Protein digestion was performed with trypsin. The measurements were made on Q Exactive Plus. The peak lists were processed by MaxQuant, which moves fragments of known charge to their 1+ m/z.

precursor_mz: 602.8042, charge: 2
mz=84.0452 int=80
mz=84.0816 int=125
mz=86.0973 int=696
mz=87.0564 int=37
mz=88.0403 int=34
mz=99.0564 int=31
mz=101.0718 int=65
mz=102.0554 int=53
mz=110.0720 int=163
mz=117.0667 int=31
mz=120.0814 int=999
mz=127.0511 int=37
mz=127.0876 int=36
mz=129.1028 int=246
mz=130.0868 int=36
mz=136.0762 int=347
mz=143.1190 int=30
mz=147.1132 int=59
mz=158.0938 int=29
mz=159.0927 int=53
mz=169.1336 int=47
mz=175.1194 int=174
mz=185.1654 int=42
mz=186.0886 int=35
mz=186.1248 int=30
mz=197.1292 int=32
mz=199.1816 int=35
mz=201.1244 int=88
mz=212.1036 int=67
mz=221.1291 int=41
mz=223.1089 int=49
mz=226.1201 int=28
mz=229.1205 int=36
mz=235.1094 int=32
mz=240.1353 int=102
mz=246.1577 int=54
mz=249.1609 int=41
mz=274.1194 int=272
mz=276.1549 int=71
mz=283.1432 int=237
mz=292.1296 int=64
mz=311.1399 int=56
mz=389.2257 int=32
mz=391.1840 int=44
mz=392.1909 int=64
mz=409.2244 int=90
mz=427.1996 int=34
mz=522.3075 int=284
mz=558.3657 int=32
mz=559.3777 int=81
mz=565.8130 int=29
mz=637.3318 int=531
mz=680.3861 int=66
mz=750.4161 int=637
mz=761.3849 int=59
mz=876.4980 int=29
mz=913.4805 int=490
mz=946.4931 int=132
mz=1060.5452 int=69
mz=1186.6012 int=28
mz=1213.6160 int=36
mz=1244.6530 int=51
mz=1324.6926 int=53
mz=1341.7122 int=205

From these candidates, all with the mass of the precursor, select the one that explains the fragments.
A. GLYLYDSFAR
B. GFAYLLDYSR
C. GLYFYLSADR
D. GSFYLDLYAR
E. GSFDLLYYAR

D (GSFYLDLYAR). b and y ions with a match: 2 for A, 1 for B, 1 for C, 9 for D and 6 for E.

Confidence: 99%
Annotation:
| m/z | ion |
|---|---|
| 120.0814 | Imm-F |
| 86.0973 | Imm-L/I |
| 750.4161 | y_6 |
| 637.3318 | y_5 |
| 913.4805 | y_7 |
| 136.0762 | Imm-Y |
| 522.3075 | y_4 |
| 274.1194 | b_3-H2O |
| 283.1432 | internal-FY-CO |
| 175.1194 | y_1 |
| 409.2244 | y_3 |
| 201.1244 | internal-LD-CO |
| 1060.5452 | y_8 |
| 292.1296 | b_3 |
| 392.1909 | y_3-NH3 |
| 311.1399 | internal-FY |
| 246.1577 | y_2 |
| 127.0511 | b_2-H2O |
| 229.1205 | internal-LD |
| 88.0403 | Imm-D |
| 235.1094 | internal-SF |
| 117.0667 | a_2 |
| 158.0938 | y_1-NH3 |